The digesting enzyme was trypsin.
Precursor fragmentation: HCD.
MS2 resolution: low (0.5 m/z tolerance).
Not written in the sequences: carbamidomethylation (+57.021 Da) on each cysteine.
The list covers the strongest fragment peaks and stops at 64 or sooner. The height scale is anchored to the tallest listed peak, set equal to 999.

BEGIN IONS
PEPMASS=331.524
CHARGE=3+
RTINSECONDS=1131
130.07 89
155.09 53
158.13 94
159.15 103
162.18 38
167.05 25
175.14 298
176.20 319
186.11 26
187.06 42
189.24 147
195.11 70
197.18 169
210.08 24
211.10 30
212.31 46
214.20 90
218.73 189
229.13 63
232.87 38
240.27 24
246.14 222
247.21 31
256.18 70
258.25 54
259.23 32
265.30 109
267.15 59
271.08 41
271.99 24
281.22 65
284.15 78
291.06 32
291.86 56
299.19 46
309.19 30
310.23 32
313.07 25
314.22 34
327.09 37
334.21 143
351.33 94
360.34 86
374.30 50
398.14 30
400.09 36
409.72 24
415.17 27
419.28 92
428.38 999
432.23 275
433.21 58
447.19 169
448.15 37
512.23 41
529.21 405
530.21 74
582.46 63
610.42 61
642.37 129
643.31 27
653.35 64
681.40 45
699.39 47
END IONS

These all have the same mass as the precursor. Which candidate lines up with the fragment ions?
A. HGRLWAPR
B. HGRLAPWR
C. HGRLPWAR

Select C (HGRLPWAR). Count the b and y ions that match: 12 for A, 11 for B and 15 for C.

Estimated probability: 0.99
Labelled peaks: 158.13 is y1-17, 159.15 is imm(W), 167.05 is a2, 175.14 is y1, 176.20 is b3^2, 195.11 is b2, 229.13 is y2-17, 246.14 is y2, 265.30 is y4^2, 334.21 is b3-17, 351.33 is b3, 409.72 is b7^2, 415.17 is y3-17, 428.38 is y7^2, 432.23 is y3, 433.21 is y3 iso1, 529.21 is y4, 530.21 is y4 iso1, 642.37 is y5, 643.31 is y5 iso1